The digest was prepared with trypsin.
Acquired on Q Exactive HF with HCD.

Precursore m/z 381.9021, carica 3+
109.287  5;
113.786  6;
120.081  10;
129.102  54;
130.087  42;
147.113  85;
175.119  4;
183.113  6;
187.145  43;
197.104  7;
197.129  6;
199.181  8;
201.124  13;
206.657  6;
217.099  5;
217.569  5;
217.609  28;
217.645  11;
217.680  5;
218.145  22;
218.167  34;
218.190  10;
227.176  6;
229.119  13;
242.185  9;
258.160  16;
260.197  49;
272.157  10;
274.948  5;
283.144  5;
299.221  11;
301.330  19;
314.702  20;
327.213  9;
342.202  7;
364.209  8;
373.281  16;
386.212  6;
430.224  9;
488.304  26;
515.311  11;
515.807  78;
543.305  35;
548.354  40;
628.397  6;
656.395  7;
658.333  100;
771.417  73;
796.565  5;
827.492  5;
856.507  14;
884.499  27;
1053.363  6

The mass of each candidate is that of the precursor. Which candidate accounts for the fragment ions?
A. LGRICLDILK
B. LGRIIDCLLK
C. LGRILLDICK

A fits best.

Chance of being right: 0.99
Peaks accounted for:
* 129.102 = y1-H2O
* 130.087 = y1-NH3
* 147.113 = y1
* 187.145 = y3++
* 199.181 = internal IL-CO
* 201.124 = internal LD-CO
* 217.099 = internal IC
* 227.176 = internal IL
* 229.119 = internal LD
* 242.185 = y2-H2O
* 260.197 = y2
* 272.157 = b5++
* 299.221 = a3
* 327.213 = b3
* 342.202 = internal LDI
* 373.281 = y3
* 386.212 = b7++
* 430.224 = internal GRIC
* 488.304 = y4
* 515.311 = a5
* 515.807 = y9++
* 543.305 = b5
* 628.397 = a6
* 656.395 = b6
* 771.417 = b7
* 856.507 = a8
* 884.499 = b8